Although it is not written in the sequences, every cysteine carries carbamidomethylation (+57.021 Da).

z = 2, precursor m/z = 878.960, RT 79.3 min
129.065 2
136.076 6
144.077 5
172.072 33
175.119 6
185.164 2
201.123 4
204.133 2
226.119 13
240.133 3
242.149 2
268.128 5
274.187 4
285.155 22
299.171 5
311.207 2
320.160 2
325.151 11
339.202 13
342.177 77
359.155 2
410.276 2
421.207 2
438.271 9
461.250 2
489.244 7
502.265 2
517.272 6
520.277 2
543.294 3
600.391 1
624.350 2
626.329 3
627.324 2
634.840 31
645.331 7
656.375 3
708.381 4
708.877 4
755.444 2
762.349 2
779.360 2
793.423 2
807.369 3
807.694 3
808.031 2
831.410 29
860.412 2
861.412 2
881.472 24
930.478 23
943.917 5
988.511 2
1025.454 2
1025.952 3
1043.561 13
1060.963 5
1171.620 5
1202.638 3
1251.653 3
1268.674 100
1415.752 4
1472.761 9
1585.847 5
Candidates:
- (carb)-QLGFPQIVWQNEVR (confidence 90%)
Theoretical neutral mass: 1755.9057 Da
Backbone bonds with an ion: 12 of 13
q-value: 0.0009
Protein: Phycobilisome rod-core linker polypeptide CpcG (cpcG, P73093)
Location: 188-201
Precursor neutral mass: 1755.905 Da
Order not fixed by the main ion series: N11-E12
Matched peaks: 144.077 = a1 | 172.072 = b1 | 175.119 = y1 | 226.119 = internal PQ | 242.149 = internal QI | 268.128 = b2-NH3 | 274.187 = y2 | 285.155 = b2 | 325.151 = b3-NH3 | 339.202 = internal PQI | 342.177 = b3 | 438.271 = internal PQIV | 461.250 = a4 | 489.244 = b4 | 517.272 = y4 | 624.350 = internal PQIVW | 626.329 = y10-NH3(2+) | 627.324 = y5-H2O | 634.840 = y10(2+) | 645.331 = y5 | 708.381 = y11(2+) | 708.877 = y11(2+) 13C | 793.423 = y13(2+) | 831.410 = y6 | 930.478 = y7 | 1043.561 = y8 | 1171.620 = y9 | 1251.653 = y10-NH3 | 1268.674 = y10 | 1415.752 = y11 | 1472.761 = y12 | 1585.847 = y13

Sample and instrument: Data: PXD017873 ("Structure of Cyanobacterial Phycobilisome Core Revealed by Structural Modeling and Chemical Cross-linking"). The sample under study is from Synechocystis sp. PCC 6803 substr. GT-S. The sample: treatment: BS3 chemical cross-linking. Digestion enzyme: trypsin. For these measurements the instrument was Q Exactive HF.